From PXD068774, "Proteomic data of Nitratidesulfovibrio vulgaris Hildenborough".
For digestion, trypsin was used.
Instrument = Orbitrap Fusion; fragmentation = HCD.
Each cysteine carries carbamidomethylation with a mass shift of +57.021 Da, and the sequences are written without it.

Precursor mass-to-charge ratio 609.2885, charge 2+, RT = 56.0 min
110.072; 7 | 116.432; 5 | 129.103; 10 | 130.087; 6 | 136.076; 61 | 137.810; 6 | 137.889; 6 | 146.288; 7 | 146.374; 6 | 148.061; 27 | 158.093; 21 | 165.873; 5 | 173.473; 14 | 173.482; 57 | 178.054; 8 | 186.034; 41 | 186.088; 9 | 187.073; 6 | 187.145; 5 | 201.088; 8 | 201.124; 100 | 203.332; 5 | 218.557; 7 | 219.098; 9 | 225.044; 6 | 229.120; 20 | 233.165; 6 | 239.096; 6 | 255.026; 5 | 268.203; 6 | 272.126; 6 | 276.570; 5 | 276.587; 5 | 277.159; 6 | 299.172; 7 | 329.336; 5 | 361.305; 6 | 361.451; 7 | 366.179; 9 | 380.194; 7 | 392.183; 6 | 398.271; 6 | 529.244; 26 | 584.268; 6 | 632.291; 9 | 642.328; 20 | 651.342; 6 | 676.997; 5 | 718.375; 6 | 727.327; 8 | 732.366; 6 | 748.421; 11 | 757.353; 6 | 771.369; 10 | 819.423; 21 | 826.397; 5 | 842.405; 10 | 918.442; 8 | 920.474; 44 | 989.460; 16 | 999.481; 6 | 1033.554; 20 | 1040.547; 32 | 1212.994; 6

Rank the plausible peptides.
1) DLYVEHIEAE 0.99

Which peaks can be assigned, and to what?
[(110.072, "imm H"), (136.076, "imm Y"), (148.061, "y1"), (201.088, "y2-H2O"), (201.124, "a2"), (219.098, "y2"), (229.120, "b2"), (366.179, "internal VEH"), (380.194, "internal EHI"), (392.183, "b3"), (529.244, "internal YVEH"), (727.327, "y6"), (757.353, "b6"), (826.397, "y7"), (989.460, "y8"), (999.481, "b8")]
Likely also present: NALTTAETELR, 2+, precursor 609.82. Ions: b2 186.088, b3 299.172, y6 718.375, y7 819.423, y8 920.474, y9 1033.554